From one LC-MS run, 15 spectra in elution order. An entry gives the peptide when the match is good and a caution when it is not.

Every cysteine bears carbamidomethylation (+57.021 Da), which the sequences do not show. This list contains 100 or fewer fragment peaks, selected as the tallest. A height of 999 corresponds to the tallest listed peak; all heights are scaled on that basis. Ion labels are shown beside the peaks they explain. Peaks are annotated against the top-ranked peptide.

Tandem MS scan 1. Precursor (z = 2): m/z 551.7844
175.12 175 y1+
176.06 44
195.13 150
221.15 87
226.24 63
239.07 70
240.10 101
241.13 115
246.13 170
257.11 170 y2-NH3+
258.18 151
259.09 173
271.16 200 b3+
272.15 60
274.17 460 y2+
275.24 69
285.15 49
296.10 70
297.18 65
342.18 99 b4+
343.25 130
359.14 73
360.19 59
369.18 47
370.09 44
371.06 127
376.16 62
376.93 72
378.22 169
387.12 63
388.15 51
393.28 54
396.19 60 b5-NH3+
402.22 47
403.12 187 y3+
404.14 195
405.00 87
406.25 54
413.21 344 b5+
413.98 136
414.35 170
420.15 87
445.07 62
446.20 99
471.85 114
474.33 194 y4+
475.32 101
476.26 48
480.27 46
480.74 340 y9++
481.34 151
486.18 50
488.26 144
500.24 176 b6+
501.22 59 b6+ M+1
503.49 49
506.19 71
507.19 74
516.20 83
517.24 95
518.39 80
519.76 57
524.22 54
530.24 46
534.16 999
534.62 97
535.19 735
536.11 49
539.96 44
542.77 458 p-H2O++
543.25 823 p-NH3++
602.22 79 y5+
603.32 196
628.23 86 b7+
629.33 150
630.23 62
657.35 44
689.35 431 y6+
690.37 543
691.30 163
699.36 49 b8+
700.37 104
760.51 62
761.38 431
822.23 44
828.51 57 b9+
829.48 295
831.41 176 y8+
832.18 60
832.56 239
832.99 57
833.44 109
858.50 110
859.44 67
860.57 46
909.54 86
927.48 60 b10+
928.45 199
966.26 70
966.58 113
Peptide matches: {"AAQAASQAEVR at M+1": "99%"}
Bond coverage: 9 of 10; Stretches of unproven order: none

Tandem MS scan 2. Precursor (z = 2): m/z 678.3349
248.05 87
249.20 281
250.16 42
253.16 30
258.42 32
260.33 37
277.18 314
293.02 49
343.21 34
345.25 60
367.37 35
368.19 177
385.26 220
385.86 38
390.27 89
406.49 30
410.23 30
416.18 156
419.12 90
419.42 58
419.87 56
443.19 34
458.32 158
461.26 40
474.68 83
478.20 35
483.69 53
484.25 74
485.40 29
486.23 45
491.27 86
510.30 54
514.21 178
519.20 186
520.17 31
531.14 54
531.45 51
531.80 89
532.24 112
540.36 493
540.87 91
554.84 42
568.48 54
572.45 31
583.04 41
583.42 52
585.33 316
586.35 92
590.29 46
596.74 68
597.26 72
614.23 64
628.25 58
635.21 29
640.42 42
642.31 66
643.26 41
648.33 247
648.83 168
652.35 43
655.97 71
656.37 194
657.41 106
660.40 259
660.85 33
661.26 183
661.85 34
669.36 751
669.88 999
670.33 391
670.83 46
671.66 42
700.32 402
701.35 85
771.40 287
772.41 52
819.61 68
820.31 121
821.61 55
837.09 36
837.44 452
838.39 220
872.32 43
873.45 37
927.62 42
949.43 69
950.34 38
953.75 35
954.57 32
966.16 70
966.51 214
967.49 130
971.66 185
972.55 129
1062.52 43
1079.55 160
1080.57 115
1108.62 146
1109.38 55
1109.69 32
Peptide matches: unassigned

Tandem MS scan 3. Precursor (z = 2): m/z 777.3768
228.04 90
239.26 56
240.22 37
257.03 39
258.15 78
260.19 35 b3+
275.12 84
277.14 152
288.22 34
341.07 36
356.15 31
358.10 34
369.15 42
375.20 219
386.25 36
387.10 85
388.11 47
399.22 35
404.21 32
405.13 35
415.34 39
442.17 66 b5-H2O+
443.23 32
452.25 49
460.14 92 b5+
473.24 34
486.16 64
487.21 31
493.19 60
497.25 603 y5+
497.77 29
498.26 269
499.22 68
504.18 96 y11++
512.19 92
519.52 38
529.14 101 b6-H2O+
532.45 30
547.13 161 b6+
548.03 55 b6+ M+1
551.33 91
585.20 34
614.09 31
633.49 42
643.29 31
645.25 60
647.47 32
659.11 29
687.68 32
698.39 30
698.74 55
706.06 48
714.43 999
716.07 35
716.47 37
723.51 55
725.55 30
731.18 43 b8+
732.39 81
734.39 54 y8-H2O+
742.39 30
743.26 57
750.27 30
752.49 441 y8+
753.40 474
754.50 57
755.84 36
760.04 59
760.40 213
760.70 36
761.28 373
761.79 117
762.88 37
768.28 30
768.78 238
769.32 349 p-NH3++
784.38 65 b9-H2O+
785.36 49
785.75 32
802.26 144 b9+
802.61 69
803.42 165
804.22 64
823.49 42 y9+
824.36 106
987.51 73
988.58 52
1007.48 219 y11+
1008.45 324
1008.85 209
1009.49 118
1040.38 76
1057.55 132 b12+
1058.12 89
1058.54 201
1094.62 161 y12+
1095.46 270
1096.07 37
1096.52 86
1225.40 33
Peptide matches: {"SATAESPSAPASPPAGR": "90%"}
Precursor mass error: -5.9 ppm; Bond coverage: 6 of 16; Stretches of unproven order: S1-T3, A4-E5, P7-S8, P10-S12, P13-R17

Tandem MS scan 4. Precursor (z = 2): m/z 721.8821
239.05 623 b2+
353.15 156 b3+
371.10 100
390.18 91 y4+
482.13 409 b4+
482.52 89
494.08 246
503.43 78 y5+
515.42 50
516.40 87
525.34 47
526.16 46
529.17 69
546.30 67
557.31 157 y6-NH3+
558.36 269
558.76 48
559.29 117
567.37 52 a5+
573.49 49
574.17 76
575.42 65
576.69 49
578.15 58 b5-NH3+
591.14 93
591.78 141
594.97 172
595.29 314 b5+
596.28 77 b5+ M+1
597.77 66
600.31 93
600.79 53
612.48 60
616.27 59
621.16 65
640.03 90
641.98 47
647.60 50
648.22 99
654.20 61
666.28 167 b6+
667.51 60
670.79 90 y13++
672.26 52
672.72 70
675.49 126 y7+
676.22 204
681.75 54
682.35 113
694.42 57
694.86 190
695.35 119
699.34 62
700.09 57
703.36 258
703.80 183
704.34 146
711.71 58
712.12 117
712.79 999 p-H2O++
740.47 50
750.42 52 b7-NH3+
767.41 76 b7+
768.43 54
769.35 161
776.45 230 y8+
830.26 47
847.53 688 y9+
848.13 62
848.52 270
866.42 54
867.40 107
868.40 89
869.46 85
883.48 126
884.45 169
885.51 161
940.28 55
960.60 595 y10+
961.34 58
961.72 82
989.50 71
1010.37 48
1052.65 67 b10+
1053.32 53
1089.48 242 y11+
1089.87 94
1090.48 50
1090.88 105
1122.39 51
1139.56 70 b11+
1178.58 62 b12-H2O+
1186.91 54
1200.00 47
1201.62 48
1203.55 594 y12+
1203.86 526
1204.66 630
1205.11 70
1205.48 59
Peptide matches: {"THNEIATTALSGVK at M+1": "99%"}
Bond coverage: 10 of 13; Stretches of unproven order: T8-A9, G12-K14

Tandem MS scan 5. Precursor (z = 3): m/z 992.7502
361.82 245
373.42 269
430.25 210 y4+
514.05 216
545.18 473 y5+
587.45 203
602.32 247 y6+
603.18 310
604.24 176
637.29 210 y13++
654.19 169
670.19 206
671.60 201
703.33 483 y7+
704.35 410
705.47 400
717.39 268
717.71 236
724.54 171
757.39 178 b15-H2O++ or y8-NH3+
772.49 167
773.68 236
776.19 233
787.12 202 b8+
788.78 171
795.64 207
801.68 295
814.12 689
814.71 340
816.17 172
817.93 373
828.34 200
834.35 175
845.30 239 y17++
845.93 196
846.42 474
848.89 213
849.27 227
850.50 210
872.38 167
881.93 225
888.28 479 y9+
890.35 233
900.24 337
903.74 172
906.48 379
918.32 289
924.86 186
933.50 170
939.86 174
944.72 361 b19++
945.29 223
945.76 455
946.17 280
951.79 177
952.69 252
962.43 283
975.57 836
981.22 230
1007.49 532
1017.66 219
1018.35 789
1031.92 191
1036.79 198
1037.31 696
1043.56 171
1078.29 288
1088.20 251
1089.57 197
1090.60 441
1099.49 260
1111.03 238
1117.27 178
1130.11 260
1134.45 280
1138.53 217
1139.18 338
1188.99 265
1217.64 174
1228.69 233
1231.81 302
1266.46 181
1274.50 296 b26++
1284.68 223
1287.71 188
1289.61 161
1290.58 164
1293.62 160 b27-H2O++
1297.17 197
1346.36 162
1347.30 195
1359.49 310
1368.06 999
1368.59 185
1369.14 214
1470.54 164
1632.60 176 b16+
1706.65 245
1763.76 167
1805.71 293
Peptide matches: {"EADAEAEAEGKADDETAGQAENATGN(+0.98)GEPK": "80%"}

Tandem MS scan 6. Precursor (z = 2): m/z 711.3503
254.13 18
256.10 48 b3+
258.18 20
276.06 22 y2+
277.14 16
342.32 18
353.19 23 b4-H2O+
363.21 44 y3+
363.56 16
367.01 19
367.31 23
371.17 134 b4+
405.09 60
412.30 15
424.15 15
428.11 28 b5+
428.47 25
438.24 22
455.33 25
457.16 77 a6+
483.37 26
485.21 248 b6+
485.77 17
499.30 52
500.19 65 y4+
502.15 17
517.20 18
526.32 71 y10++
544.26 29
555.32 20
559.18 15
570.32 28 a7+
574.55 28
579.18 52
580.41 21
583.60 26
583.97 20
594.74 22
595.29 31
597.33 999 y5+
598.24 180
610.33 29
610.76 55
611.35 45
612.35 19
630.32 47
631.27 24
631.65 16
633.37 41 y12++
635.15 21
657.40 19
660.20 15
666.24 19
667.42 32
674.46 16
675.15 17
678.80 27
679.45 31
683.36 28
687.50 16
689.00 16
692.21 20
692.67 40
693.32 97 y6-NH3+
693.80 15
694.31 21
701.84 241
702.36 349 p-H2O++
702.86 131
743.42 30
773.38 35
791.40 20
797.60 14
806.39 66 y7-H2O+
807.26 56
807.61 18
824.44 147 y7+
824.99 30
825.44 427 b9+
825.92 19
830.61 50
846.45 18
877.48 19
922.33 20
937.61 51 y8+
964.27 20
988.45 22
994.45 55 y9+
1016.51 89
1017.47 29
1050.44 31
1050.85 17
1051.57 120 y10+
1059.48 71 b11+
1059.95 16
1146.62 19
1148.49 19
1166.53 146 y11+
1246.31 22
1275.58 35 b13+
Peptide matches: {"(+27.99)-GAVDGGLNIPHSEK": "90%"}
Precursor mass error: -6.1 ppm; Bond coverage: 11 of 13; Stretches of unproven order: G1-A2, N8-I9

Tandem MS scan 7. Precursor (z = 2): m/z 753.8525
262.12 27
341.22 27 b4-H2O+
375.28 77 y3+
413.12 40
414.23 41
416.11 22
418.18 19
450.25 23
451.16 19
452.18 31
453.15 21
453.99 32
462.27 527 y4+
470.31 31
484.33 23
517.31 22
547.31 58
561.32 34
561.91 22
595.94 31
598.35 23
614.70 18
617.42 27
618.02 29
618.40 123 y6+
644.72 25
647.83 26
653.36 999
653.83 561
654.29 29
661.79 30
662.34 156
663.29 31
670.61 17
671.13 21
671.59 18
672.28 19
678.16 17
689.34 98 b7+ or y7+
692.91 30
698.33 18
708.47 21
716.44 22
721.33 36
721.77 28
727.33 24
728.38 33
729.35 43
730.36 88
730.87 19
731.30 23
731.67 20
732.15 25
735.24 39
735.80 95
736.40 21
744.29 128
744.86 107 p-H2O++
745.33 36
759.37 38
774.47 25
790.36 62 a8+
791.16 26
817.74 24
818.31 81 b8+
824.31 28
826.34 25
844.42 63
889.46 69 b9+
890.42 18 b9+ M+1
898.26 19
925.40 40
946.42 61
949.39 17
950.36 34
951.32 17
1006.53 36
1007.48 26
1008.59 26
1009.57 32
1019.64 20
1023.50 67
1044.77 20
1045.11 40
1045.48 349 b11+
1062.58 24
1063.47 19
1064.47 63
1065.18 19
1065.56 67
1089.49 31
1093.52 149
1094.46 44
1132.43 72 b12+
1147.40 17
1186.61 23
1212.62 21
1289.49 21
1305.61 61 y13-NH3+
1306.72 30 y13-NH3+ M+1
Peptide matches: {"(+27.99)-VGSSSDQEAGVSSLR": "85%"}
Precursor mass error: -3.5 ppm; Bond coverage: 4 of 14; Stretches of unproven order: V1-E8, G10-V11, S13-R15

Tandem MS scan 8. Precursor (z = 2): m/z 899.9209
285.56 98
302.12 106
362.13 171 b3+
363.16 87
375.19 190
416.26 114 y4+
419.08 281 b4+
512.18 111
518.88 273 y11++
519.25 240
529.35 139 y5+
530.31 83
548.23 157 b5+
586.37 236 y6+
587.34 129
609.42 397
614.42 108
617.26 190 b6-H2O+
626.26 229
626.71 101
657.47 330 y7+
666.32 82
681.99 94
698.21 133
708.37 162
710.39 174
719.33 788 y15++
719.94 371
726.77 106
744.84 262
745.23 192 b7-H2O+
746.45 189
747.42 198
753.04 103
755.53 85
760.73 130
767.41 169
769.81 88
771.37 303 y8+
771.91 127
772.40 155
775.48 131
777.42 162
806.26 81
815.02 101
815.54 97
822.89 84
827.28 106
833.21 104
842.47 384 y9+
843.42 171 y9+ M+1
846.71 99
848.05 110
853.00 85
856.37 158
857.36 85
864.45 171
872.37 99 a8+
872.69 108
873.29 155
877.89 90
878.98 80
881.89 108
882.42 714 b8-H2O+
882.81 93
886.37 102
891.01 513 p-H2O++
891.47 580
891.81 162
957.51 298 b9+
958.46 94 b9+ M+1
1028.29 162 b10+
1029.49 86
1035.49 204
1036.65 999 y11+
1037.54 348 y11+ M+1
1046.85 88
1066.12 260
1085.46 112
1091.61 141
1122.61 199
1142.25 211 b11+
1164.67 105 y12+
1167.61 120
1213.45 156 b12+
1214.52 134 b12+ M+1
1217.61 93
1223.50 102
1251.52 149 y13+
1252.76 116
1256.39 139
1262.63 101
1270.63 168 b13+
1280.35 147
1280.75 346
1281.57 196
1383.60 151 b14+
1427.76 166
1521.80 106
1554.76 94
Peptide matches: {"(+27.99)-FADGESQHGANAGLGIAR": "85%"}
Precursor mass error: -6.8 ppm; Bond coverage: 11 of 17; Stretches of unproven order: F1-D3, H8-G9, G15-R18

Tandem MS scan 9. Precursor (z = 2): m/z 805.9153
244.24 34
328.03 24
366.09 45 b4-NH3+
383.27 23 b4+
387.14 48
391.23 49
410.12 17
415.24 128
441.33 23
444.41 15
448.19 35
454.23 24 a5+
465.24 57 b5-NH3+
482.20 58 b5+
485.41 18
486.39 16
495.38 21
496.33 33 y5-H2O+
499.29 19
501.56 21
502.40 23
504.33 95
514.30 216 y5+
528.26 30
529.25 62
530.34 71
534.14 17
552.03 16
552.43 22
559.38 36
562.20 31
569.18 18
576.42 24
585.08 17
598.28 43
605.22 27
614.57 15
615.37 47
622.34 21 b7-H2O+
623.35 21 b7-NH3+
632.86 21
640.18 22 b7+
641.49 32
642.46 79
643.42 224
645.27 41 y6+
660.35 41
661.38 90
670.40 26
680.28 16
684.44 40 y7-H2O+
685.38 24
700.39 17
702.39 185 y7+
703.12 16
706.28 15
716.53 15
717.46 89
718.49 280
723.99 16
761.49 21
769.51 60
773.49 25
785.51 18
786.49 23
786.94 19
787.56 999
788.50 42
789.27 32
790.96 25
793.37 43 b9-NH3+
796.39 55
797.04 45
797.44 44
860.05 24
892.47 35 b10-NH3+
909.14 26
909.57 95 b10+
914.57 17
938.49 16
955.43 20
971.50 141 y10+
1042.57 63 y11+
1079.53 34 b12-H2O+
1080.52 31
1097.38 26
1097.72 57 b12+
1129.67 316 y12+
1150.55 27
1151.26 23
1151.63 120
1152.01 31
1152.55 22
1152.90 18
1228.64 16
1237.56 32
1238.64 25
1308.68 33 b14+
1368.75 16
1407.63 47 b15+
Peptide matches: {"PGNNVSAGLVGMPNVGK": "99%"}
Precursor mass error: -5.3 ppm; Bond coverage: 9 of 16; Stretches of unproven order: P1-N4, G8-V10, P13-N14, G16-K17

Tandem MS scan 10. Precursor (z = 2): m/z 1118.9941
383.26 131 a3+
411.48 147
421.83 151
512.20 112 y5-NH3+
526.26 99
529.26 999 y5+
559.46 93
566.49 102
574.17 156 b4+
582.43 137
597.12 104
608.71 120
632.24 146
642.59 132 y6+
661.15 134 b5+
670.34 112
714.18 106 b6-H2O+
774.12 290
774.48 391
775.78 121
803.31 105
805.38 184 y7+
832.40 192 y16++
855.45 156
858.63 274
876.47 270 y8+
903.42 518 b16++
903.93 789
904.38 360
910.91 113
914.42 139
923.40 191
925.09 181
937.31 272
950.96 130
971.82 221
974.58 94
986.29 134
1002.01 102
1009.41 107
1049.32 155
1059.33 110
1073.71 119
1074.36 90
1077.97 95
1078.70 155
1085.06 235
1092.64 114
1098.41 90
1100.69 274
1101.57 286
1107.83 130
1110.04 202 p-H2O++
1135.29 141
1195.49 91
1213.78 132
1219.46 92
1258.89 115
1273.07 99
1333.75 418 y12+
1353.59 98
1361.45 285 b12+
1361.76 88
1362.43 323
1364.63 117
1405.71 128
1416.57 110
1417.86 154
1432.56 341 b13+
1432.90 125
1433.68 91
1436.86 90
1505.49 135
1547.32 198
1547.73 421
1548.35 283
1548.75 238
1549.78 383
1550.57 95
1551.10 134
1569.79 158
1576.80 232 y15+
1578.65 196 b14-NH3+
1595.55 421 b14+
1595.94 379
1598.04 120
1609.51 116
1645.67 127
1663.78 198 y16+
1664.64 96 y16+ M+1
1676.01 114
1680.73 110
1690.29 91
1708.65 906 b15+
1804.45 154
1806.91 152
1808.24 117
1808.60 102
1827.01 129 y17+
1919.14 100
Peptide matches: {"(+27.99)-HNMYSAGDETNLAYLPNNGK": "90%"}
Precursor mass error: -5.3 ppm; Bond coverage: 9 of 19; Stretches of unproven order: H1-M3, A6-D8, E9-L12, N17-K20

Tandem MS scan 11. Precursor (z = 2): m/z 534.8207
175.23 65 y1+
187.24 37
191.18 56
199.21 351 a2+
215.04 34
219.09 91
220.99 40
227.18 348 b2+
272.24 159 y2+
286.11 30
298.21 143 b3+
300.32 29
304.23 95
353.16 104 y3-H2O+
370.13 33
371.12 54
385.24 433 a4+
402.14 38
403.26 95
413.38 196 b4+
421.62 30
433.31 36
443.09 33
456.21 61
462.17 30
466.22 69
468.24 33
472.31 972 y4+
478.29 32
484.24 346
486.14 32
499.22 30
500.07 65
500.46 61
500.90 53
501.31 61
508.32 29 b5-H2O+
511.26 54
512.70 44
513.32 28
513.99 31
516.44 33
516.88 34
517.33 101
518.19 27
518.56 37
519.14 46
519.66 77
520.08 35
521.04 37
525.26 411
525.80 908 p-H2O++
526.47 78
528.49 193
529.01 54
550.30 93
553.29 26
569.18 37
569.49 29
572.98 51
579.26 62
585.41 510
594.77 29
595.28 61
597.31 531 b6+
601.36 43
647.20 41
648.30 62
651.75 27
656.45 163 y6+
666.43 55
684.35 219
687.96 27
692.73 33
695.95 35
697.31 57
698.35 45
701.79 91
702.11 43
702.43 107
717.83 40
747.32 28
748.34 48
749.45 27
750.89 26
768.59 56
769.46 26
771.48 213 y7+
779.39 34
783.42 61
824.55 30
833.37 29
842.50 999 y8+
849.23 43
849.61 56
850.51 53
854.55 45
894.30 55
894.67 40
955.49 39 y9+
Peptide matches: {"LLADLATVPR": "95%"}
Precursor mass error: -6.6 ppm; Bond coverage: 7 of 9; Stretches of unproven order: L5-A6, T7-V8

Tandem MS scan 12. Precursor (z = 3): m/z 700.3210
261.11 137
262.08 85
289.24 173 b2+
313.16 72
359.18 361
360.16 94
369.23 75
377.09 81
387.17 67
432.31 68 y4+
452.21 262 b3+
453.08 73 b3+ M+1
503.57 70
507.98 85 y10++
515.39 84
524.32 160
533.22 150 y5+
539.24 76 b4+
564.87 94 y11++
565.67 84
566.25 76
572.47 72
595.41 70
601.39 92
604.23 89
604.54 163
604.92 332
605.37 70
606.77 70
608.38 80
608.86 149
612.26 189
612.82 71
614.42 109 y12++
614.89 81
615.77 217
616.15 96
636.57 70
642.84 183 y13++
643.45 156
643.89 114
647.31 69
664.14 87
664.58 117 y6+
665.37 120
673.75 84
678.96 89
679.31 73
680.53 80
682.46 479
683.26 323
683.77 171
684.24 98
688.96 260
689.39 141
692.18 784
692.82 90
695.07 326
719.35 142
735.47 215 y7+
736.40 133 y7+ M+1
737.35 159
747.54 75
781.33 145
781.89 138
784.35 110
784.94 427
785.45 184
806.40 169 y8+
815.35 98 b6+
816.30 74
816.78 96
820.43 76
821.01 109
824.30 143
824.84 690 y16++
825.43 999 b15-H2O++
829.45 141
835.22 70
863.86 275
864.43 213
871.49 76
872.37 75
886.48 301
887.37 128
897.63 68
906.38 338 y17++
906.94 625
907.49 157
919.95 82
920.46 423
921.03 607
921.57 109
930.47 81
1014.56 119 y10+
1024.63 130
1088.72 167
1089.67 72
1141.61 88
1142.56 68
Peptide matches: {"(+27.99)-FLYSM(+15.99)EGVNHAAAMTGEVK": "80%"}

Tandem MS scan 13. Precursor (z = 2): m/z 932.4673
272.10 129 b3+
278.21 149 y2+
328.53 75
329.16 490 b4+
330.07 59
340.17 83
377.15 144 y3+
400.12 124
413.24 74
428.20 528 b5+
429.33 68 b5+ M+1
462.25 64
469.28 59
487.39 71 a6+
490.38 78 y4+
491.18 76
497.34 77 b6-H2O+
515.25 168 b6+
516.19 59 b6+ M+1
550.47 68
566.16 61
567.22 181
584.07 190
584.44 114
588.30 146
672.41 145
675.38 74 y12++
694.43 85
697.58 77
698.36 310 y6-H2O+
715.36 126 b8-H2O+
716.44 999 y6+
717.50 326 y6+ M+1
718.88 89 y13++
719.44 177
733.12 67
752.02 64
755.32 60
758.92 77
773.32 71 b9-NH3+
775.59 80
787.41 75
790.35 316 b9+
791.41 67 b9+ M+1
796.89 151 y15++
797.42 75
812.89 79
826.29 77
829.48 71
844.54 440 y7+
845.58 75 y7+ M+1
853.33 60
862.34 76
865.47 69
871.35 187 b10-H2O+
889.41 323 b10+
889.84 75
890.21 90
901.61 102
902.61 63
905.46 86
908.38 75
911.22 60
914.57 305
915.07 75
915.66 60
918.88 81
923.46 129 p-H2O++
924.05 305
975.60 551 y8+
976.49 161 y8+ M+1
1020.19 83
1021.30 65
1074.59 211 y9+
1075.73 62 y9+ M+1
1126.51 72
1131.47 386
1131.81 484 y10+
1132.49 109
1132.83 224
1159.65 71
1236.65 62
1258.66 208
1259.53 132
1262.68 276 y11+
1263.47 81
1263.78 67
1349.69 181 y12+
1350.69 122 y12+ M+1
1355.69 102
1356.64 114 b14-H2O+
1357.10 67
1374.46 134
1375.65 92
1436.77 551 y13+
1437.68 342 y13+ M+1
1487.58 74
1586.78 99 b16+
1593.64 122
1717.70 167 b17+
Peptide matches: {"(+27.99)-SGVGVSSMGVMKPELVMK": "90%"}
Precursor mass error: -5.6 ppm; Bond coverage: 14 of 17; Stretches of unproven order: S1-V3, P13-E14

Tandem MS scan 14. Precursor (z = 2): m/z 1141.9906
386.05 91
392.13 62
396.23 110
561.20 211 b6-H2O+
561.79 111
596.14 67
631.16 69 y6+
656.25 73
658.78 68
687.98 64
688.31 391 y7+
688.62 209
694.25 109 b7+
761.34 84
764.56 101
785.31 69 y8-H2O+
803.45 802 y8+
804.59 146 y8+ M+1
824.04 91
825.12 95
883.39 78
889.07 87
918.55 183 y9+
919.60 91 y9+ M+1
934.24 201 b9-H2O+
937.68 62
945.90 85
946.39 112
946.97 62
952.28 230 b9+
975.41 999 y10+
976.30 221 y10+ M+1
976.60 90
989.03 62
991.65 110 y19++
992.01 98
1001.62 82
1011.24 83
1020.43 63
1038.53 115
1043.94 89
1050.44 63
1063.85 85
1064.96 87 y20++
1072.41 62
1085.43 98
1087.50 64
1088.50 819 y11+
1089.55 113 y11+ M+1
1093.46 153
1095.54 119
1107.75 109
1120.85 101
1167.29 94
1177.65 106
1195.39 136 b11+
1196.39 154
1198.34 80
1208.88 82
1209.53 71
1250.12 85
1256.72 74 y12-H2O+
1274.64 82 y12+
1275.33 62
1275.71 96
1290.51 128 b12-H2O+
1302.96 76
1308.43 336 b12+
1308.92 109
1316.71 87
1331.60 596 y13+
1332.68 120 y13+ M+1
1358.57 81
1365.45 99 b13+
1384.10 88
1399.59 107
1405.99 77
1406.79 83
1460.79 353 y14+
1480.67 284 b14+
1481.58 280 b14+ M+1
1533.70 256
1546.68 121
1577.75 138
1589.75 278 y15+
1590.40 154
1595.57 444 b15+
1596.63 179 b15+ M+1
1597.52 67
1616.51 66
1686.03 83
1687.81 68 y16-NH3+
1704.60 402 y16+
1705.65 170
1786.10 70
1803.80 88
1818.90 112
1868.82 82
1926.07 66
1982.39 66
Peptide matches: {"GPFGGYDEEGWLGDN(+0.98)GAGEQVK": "98%"}
Precursor mass error: -4.3 ppm; Bond coverage: 13 of 21; Stretches of unproven order: G1-P2, G4-Y6, A17-K22

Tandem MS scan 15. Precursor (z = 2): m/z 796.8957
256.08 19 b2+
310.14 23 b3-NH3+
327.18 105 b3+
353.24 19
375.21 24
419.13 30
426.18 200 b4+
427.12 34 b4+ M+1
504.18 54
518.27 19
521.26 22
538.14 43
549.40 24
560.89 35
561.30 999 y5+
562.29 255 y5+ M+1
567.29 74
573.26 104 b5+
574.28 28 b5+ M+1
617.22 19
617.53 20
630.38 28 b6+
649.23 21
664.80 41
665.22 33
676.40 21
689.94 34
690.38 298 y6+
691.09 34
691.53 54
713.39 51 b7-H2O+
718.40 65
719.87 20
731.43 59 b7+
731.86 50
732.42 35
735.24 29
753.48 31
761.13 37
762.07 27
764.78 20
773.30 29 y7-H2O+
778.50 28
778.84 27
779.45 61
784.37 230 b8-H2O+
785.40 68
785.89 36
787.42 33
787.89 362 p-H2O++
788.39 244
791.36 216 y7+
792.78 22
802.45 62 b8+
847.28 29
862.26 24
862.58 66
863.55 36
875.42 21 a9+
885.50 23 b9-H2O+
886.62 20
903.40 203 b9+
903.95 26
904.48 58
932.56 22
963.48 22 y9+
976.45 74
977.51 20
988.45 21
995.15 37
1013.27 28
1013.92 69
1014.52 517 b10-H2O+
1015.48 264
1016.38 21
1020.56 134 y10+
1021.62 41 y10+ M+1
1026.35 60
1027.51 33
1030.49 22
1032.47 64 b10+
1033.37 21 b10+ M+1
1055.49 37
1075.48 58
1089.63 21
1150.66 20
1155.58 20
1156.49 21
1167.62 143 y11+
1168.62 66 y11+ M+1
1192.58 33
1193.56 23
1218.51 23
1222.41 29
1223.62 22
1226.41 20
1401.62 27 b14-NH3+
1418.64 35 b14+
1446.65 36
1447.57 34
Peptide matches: {"(+27.99)-LNAVFGTATEPSTTR": "90%"}
Precursor mass error: -4.6 ppm; Bond coverage: 10 of 14; Stretches of unproven order: L1-N2, P11-T14

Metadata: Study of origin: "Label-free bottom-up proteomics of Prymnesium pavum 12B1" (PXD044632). The origin of the sample is Prymnesium parvum. Sample conditions: strain: 12B1; material: lyophilized cell pellet; extract: tryptic peptides (urea/SDS lysate). Enzyme used for proteolysis: trypsin. Tandem mass spectra were obtained on Orbitrap Fusion by means of CID fragmentation. The fragment scans are low resolution (about ±0.5 m/z).